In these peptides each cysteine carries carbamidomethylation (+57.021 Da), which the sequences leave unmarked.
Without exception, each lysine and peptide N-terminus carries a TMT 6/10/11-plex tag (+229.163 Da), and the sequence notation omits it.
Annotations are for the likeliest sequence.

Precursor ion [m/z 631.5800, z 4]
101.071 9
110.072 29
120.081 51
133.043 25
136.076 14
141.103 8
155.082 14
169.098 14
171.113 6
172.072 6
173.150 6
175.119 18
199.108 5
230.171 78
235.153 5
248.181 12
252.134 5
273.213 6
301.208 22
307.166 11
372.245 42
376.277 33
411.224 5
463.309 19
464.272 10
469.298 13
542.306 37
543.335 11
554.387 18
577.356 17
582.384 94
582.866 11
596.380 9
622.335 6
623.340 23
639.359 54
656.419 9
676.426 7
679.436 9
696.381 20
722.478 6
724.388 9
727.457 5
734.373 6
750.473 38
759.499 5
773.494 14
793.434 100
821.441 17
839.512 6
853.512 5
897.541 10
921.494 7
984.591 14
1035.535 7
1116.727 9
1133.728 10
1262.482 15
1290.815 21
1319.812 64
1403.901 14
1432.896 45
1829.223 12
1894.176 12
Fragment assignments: y1 (175.119) | y6 (542.306) | y7 (639.359) | y8 (696.381) | y9 (793.434) | y11 (921.494) | y12 (1035.535) | b1 (301.208) | b2 (372.245) | b3 (469.298) | b4 (582.384) | b5 (679.436) | b6 (750.473) | b7 (897.541) | y7-NH3 (622.335) | a1 (273.213) | a4 (554.387) | a6 (722.478) | internal AP-CO (141.103) | internal PG (155.082) | internal AP (169.098) | internal NG (172.072) | internal PGP (252.134) | immonium F (120.081) | immonium C(cam) (133.043) | intact tag (230.171)
Assignment: AAPLPAFSGCSTVNGAPGPPAAGAR
Certainty: 0.99
Chemical formula: C107[13C]4H176N31[15N]O33S
Matched intensity: 57%
Backbone bonds with an ion: 14 of 24
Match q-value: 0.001
Protein match: RNA-binding protein MEX3D (MEX3D, Q86XN8)
Residues: 479-503
Precursor neutral mass: 2522.291 Da
Residues the ladder does not order: S8-V13, G15-A16, P20-A24

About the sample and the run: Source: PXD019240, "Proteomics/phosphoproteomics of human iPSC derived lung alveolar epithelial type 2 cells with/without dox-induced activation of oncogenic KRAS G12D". Source organism: Homo sapiens. Sample conditions: strain: iPSC line with NKX2-1 GFP and SFTPC tdTomato reporters; material: iPSC-derived alveolar epithelial type 2 cells; genotype: doxycycline-inducible KRAS G12D in AAVS1; extract: whole proteome; tmt mix: doxycycline vs vehicle. The proteins had been digested by trypsin. What were the spectra measured on? Q Exactive HF-X. The peak lists were processed by MaxQuant, which moves fragments of known charge to their 1+ m/z.